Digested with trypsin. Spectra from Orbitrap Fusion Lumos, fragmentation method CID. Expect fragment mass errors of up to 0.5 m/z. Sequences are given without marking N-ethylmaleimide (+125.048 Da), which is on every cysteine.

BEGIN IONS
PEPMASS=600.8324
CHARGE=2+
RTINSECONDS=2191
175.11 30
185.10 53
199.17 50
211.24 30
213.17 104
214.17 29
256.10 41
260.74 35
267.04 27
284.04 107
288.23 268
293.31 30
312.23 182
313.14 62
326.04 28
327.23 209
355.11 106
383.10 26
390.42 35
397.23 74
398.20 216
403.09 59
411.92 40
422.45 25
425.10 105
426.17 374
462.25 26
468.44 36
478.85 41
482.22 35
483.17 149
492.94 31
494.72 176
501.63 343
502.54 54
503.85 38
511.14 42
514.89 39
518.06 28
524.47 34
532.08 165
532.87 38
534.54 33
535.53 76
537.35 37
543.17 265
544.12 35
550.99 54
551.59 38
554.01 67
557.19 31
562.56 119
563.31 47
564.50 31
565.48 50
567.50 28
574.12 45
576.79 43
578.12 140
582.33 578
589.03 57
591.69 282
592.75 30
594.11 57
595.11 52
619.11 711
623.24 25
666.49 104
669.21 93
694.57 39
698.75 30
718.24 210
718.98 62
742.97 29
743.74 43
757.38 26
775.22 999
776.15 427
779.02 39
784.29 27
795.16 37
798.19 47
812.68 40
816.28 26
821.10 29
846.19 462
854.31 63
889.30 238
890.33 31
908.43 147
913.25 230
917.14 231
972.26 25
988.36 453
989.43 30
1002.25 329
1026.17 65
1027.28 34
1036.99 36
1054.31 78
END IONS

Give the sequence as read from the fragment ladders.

Neutral mass 1199.650 Da (precursor m/z 600.8324, 2+).

y fragments, read from the C-terminus, starting with one water and one proton (19.018):
y1 175.11: +156.09 = R
y2 288.23: +113.12 = L/I
y3 403.09: +114.86 = D
y4 532.08: +128.99 = E
y5 619.11: +87.03 = S
y6 718.24: +99.13 = V
y7 775.22: +56.98 = G
y8 846.19: +70.97 = A
y10 988.36: +142.17 = maybe A + A
Final y -> MH+: 212.30 = a mass that would fit D + P, or L/I + V

b series, reading in from the N-terminus, initial value a proton (1.007):
b2 213.17: +212.16 = a mass that would fit D + P, or L/I + V
b3 284.04: +70.87 = A
b4 355.11: +71.07 = A
b5 426.17: +71.06 = A
b6 483.17: +57.00 = G
b7 582.33: +99.16 = V
b8 669.21: +86.88 = S
b9 798.19: +128.98 = E
b10 913.25: +115.06 = D
Delta (MH+ - H2O - last b): 269.40 = a mass that would fit L/I + R

Sequence with mass gaps: [212.16 Da]AAAGVSEDLR. Mass does not tell L from I, so L stands for either.

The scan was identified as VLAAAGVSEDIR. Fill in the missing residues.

212.16 Da is VL, whose residues add up to 212.152.
Peptide mass: 1199.651 Da (calculated).

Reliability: 99%
What each peak is: 175.11 [y1] | 185.10 [a2] | 213.17 [b2] | 256.10 [a3] | 284.04 [b3] | 288.23 [y2] | 355.11 [b4] | 398.20 [a5] | 403.09 [y3] | 426.17 [b5] | 483.17 [b6] | 494.72 [y10++] | 532.08 [y4] | 582.33 [b7] | 591.69 [parent-H2O++] | 619.11 [y5] | 669.21 [b8] | 718.24 [y6] | 775.22 [y7] | 776.15 [y7 isotope] | 798.19 [b9] | 846.19 [y8] | 913.25 [b10] | 988.36 [y10] | 989.43 [y10 isotope]